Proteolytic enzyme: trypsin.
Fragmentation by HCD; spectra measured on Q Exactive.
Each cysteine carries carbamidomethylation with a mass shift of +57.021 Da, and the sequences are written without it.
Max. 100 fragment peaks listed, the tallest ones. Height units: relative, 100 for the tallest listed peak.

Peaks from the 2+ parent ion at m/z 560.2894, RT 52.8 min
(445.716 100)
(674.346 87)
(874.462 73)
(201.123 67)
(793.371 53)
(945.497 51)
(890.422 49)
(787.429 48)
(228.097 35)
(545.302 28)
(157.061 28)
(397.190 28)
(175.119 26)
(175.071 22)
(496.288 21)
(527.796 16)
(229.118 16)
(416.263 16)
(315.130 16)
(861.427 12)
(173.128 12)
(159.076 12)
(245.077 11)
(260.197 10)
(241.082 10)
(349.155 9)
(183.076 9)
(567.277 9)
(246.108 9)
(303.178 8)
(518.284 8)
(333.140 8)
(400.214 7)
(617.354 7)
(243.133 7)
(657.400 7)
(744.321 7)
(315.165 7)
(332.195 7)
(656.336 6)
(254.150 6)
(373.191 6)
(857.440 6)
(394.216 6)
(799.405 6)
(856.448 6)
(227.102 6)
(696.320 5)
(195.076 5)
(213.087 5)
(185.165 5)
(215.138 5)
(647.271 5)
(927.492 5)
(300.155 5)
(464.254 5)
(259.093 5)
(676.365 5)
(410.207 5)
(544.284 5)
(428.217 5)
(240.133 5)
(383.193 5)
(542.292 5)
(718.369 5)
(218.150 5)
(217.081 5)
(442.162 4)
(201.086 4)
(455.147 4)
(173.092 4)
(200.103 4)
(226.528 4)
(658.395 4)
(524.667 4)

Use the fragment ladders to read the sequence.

From precursor m/z 560.2894 and charge 2+, the neutral mass comes to 1118.564 Da.

In the y series, reading runs from the C-terminus and begins at water plus a proton (19.018):
y1 175.119: +156.101 = R
y2 303.178: +128.059 = Q
y3 416.263: +113.085 = L/I
y4 545.302: +129.039 = E
y5 674.346: +129.044 = E
y6 787.429: +113.083 = L/I
y7 874.462: +87.033 = S
y8 945.497: +71.035 = A
Step from the final y ion to the whole peptide (MH+): 174.07 = a mass that would fit S + S

b ladder (N-terminus first), start = proton (1.007):
b2 175.071: +174.064 = a mass that would fit S + S
b3 246.108: +71.037 = A
b4 333.140: +87.032 = S

These steps get as far as [gap 174.064]ASLEELQR, leaving the gaps open. I and L are not distinguished.

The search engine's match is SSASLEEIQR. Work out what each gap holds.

SS weighs 174.064, for the gap of 174.064.
The whole peptide comes to 1118.557 Da, against 1118.564 measured.

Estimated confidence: high, 90%
Matched peaks: y1 (175.119) | y2 (303.178) | y3 (416.263) | y4 (545.302) | y5 (674.346) | y6 (787.429) | y6^2 (394.216) | y7 (874.462) | y8 (945.497) | b2 (175.071) | b3 (246.108) | b4 (333.140) | y5-H2O (656.336) | y7-H2O (856.448) | y7-NH3 (857.440) | y8-H2O (927.492) | b2-H2O (157.061) | b3-H2O (228.097) | b4-H2O (315.130) | b5-H2O (428.217) | internal SA (159.076) | internal SL-CO (173.128) | internal SL (201.123) | internal LE-CO (215.138) | internal EE-H2O (241.082) | internal LE (243.133) | internal EE (259.093)